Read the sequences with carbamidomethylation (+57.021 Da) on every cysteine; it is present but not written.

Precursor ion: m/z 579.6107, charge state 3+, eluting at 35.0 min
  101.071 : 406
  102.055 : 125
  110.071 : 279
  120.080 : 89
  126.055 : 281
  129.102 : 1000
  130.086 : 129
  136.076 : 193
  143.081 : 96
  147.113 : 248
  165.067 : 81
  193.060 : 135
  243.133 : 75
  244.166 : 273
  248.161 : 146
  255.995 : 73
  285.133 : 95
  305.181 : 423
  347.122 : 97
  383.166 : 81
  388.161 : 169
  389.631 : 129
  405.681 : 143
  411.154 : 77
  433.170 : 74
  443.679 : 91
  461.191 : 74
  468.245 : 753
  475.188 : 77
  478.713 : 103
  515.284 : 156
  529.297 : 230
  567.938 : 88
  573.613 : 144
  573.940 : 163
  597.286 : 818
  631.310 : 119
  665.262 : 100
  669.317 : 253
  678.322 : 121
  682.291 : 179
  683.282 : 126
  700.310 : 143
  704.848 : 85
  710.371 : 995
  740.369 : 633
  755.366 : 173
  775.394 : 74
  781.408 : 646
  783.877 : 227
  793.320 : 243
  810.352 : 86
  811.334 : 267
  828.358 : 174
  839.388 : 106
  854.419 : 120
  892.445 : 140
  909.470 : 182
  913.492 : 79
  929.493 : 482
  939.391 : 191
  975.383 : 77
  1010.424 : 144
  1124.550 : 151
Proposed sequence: [Acetyl]-QGTFHSQQALEYGTK
Confidence: 99%
Calculated mass: 1735.8166 Da; Precursor error: -3.6 ppm; Protein match: Succinate--CoA ligase [ADP/GDP-forming] subunit alpha, mitochondrial (SUCLG1, P53597)
Ions assigned: 101.07 [imm Q] | 102.06 [imm E] | 110.07 [imm H] | 120.08 [imm F] | 129.10 [y1-18] | 130.09 [y1-17] | 136.08 [imm Y] | 143.08 [a1] | 147.11 [y1] | 243.13 [internal LE] | 248.16 [y2] | 285.13 [internal FH] | 305.18 [y3] | 405.68 [b7-18^2] | 468.25 [y4] | 478.71 [b8^2] | 573.61 [parent-18^3] | 573.94 [parent-17^3] | 597.29 [y5] | 631.31 [y11^2] | 682.29 [b6-18] | 683.28 [b6-17] | 700.31 [b6] | 704.85 [y12^2] | 710.37 [y6] | 755.37 [y13^2] | 781.41 [y7] | 783.88 [y14^2] | 810.35 [b7-18] | 811.33 [b7-17] | 828.36 [b7] | 892.45 [y8-17] | 909.47 [y8] | 939.39 [b8-17] | 1010.42 [b9-17] | 1124.55 [y10]

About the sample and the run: Sample from Homo sapiens. Proteins were cut into peptides with trypsin. Fragment ions were generated by HCD.